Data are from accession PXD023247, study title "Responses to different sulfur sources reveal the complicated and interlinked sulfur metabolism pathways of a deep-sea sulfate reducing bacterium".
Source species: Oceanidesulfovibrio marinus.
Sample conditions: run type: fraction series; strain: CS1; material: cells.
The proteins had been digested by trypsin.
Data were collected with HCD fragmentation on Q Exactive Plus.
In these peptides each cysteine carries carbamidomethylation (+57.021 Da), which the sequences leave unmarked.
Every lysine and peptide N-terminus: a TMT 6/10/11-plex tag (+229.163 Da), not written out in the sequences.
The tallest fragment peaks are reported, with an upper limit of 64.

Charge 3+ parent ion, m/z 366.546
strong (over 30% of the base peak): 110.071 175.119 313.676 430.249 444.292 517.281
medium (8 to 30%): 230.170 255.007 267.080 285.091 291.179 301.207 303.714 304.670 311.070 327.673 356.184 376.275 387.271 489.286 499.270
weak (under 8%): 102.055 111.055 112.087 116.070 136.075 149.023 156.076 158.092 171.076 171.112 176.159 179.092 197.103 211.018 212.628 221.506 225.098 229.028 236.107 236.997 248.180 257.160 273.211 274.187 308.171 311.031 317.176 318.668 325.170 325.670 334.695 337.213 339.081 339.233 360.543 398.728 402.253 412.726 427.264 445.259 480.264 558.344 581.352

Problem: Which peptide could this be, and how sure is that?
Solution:
  AESHGLVR	0.99

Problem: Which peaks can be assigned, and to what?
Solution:
immonium E 102.055
immonium H 110.071
immonium R-NH3 112.087
y_1-NH3 158.092
int(GL) 171.112
y_1 175.119
int(SH-CO) 197.103
int(SH) 225.098
tag ion 230.170
y_2-NH3 257.160
a_1 273.211
y_2 274.187
y_5++ 291.179
b_1 301.207
int(HGL) 308.171
b_4-H2O++ 318.668
b_4++ 327.673
y_6++ 334.695
b_5++ 356.184
precursor-H2O+++ 360.543
y_3 387.271
a_2 402.253
b_6++ 412.726
y_4-NH3 427.264
b_2 430.249
y_4 444.292
a_3 489.286
b_3-H2O 499.270
b_3 517.281
y_5 581.352

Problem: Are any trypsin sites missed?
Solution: No site was missed.